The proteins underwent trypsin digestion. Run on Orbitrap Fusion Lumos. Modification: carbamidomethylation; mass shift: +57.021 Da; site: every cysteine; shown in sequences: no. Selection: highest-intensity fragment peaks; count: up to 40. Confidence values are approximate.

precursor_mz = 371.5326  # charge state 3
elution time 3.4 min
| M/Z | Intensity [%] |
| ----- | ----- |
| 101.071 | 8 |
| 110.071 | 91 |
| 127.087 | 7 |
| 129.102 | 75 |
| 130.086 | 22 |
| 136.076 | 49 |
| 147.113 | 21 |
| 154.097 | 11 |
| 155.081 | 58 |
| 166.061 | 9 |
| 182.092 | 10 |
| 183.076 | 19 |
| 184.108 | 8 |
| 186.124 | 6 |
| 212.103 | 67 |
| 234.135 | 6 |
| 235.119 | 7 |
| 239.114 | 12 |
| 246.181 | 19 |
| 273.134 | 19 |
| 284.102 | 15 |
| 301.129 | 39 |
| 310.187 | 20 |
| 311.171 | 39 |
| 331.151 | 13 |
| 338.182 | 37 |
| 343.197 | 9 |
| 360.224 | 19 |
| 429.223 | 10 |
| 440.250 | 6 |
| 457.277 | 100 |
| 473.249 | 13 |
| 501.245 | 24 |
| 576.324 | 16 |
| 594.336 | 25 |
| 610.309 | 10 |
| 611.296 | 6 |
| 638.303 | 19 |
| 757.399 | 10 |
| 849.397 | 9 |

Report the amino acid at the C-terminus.
Lysine, symbol K.

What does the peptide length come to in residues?
Peptide length = 10 residues.

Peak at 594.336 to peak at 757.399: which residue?
Observed difference: 163.063. Matching residue: tyrosine (Y). Residue mass: 163.063.

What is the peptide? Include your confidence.
QAGVYHPNVK
Conf.: 0.99
Runners-up: none found

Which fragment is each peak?
a1 at 101.071, immonium H at 110.071, y1-H2O at 129.102, y1-NH3 at 130.086, immonium Y at 136.076, y1 at 147.113, b2-H2O at 182.092, b2-NH3 at 183.076, PN-CO internal at 184.108, PN internal at 212.103, HP internal at 235.119, b3-H2O at 239.114, y2 at 246.181, YH-CO internal at 273.134, YH internal at 301.129, PNV internal at 311.171, b4-H2O at 338.182, y3-NH3 at 343.197, y3 at 360.224, y4-NH3 at 440.250, y4 at 457.277, b5-H2O at 501.245, y5 at 594.336, b6-H2O at 638.303, y6 at 757.399, b8-H2O at 849.397

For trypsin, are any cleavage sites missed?
None.